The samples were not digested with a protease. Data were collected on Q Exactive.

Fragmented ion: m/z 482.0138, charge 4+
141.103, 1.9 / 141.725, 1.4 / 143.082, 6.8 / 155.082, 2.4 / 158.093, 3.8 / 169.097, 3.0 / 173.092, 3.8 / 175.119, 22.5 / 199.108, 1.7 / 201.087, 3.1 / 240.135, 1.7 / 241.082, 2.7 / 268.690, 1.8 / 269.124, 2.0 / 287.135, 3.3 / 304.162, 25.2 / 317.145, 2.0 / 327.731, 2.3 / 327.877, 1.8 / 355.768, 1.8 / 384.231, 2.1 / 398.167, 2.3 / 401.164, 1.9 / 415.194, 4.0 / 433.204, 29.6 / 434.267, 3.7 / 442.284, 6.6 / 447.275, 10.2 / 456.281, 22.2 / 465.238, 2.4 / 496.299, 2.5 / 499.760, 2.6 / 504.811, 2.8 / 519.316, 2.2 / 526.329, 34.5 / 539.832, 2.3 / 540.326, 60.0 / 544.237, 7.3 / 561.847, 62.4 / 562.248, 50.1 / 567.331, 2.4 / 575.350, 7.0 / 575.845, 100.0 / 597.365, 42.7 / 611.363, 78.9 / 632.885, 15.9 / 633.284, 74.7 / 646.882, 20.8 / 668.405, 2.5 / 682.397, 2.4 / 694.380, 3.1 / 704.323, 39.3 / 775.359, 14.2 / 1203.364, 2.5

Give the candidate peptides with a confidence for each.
{"GAKRRAVATPAAAAAEEER": "near certain"}

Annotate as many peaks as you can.
141.103 → internal PA-CO
143.082 → internal AA
155.082 → internal AT-H2O
158.093 → y1-NH3
169.097 → internal PA
173.092 → internal AT
175.119 → y1
199.108 → internal TP
201.087 → internal AE
240.135 → b3-NH3
287.135 → y2-NH3
304.162 → y2
317.145 → y5++
384.231 → b12+++
415.194 → y3-H2O
433.204 → y3
447.275 → b9-H2O++
456.281 → b9++
496.299 → b10-NH3++
504.811 → b10++
540.326 → b11++
544.237 → y4-H2O
562.248 → y4
567.331 → b12-NH3++
575.845 → b12++
611.363 → b13++
633.284 → y5
646.882 → b14++
682.397 → b15++
704.323 → y6
775.359 → y7

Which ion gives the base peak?
Peak m/z 575.845 -> b12++: the first 12 residues (GAKRRAVATPAA), charge 2+.